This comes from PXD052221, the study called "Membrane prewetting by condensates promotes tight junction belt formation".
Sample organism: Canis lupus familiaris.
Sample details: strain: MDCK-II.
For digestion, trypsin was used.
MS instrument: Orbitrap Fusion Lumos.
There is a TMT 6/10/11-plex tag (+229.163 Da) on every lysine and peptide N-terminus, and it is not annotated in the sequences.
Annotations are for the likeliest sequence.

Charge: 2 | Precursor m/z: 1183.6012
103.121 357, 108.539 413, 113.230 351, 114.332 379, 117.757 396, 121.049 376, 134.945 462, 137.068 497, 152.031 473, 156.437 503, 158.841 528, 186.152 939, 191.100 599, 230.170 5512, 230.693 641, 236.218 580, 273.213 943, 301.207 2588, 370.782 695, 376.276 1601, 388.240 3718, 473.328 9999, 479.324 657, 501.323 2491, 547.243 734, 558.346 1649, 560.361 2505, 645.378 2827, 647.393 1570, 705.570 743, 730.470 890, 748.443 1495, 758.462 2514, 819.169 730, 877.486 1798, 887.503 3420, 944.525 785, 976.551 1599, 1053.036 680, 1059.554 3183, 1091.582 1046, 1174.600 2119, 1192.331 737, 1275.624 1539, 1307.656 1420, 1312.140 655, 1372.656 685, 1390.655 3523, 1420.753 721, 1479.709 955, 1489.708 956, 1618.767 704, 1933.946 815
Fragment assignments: 376.276 (y1+ +K), 473.328 (y2+ +P), 560.361 (y3+ +S), 647.393 (y4+ +S), 748.443 (y5+ +T), 877.486 (y6+ +E), 976.551 (y7+ +V), 1091.582 (y8+ +D), 1307.656 (y10+ +TD), 1479.709 (y12+ +GD), 301.207 (b1+ +A), 388.240 (b2+ +S), 501.323 (b3+ +L), 558.346 (b4+ +G), 645.378 (b5+ +S), 758.462 (b6+ +L), 887.503 (b7+ +E), 944.525 (b8+ +G), 1059.554 (b9+ +D), 1275.624 (b11+ +TD), 1390.655 (b12+ +D), 1618.767 (b14+ +VE), 1372.656 (b12-H2O+), 273.213 (a1+), 730.470 (a6+), 1174.600 (precursor-H2O++), 230.170 (tag ion)
Peptide: ASLGSLEGDTDDVETSSPK
Match probability: 99%
Calculated monoisotopic mass: 2365.1902 Da | Precursor mass error: -1.0 ppm | Bond coverage: 17 of 18 | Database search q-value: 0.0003 | From protein: AHNAK nucleoprotein (AHNAK, A0A8C0MJ24) | Position in protein: 5998-6016 | Species: Canis lupus | Observed mass: 2365.188 Da | Residues whose order the peaks leave open: T10-D11